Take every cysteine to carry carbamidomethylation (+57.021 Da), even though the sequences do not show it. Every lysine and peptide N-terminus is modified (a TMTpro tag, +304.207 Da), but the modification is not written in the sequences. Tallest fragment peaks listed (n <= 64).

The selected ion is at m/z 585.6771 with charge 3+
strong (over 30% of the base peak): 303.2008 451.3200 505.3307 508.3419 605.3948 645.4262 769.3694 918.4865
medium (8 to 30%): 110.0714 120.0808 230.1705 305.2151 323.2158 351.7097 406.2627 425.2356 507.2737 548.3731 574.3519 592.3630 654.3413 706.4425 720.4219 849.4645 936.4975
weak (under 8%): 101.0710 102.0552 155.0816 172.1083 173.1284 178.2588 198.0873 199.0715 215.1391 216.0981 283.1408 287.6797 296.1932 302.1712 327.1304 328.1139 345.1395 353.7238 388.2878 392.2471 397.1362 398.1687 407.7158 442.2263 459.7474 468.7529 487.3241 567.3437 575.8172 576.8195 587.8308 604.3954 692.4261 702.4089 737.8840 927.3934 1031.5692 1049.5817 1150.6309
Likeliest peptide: TVSQESLTPGK
Chance of being right: 99%
Mods: only the fixed ones; Chemical formula: C64[13C]14H133N15[15N]4O25; Precursor error: +1.3 ppm; Intensity explained: 66%; Bond coverage: 10 of 10; Taxon: Mus musculus; Residues whose order the peaks leave open: none
Ion assignments: 605.39 [y3], 303.20 [y3++], 508.34 [y2], 505.33 [b2], 451.32 [y1], 918.49 [b6-H2O], 592.36 [b3], 720.42 [b4], 936.50 [b6], 849.46 [b5], 406.26 [b1], 706.44 [y4], 574.35 [b3-H2O], 305.22 [tag ion], 1049.58 [b7], 302.17 [internal SLT], 155.08 [internal PG], 353.72 [y4++], 702.41 [b4-H2O], 101.07 [imm(Q)], 215.14 [internal LT], 1031.57 [b7-H2O], 198.09 [internal SQ-H2O], 327.13 [internal SQE-H2O], 216.10 [internal SQ], 345.14 [internal SQE], 1150.63 [b8], 692.43 [a4], 102.06 [imm(E)], 487.32 [b2-H2O]

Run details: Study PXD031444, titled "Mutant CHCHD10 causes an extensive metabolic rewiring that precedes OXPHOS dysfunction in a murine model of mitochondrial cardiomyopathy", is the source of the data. This sample is of Mus musculus origin. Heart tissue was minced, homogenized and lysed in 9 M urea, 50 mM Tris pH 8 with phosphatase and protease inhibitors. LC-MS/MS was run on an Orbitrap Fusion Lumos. Experimental condition: material: heart. Enzymatic digestion was performed using trypsin. Which instrument and fragmentation? Orbitrap Fusion Lumos and HCD.